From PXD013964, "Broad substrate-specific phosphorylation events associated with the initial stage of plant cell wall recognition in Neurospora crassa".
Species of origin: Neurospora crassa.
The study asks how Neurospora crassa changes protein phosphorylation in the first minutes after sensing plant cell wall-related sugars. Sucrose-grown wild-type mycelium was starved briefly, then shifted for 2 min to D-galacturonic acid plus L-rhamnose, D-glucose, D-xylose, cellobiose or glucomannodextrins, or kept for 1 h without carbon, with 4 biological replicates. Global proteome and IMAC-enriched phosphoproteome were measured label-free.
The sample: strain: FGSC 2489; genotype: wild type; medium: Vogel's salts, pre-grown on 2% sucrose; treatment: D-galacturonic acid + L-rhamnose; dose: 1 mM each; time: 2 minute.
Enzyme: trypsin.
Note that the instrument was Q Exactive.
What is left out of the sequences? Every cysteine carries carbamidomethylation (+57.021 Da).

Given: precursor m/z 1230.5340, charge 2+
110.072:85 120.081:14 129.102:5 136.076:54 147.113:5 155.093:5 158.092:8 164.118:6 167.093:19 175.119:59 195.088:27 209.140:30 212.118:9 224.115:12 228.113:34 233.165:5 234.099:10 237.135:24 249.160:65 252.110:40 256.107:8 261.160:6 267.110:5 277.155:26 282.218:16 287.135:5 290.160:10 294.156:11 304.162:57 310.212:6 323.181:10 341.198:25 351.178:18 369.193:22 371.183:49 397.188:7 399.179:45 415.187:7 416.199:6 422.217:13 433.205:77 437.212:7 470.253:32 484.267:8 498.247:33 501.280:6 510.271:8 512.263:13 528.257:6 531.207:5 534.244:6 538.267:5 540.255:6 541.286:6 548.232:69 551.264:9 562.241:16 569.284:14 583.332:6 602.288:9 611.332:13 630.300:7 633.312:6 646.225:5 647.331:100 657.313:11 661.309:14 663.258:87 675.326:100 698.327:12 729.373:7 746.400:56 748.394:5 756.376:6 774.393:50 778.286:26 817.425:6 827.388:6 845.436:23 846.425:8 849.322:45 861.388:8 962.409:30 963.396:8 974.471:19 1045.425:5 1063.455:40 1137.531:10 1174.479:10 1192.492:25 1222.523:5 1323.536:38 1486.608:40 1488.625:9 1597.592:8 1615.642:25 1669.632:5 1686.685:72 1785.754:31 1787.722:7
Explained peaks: 175.119 y1, 304.162 y2, 433.205 y3, 548.232 y4, 663.258 y5, 778.286 y6, 849.322 y7, 962.409 y8, 1063.455 y9, 1192.492 y10, 1323.536 y11, 1486.608 y12, 1615.642 y13, 1686.685 y14, 1785.754 y15, 277.155 b2, 538.267 b5, 675.326 b6, 774.393 b7, 845.436 b8, 974.471 b9, 1137.531 b10, 158.092 y1-NH3, 287.135 y2-NH3, 531.207 y4-NH3, 646.225 y5-NH3, 1174.479 y10-H2O, 657.313 b6-H2O, 756.376 b7-H2O, 249.160 a2, 510.271 a5, 647.331 a6, 746.400 a7, 167.093 internal-GH-CO, 195.088 internal-GH, 209.140 internal-HV-CO, 233.165 internal-IF-CO, 237.135 internal-HV, 252.110 internal-GGH, 261.160 internal-IF, 294.156 internal-GHV, 351.178 internal-GGHV, 399.179 internal-FGGH, 437.212 internal-HVAE, 110.072 imm H, 120.081 imm F, 136.076 imm Y
Call: YIFGGHVAEYMETLADDDEER
Posterior probability: 99%
Runners-up: none close
PTMs: none
Chemical formula: C107H154N26O39S
Mass error: -2.1 ppm
Explained intensity: 74%
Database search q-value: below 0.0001
Species: Neurospora crassa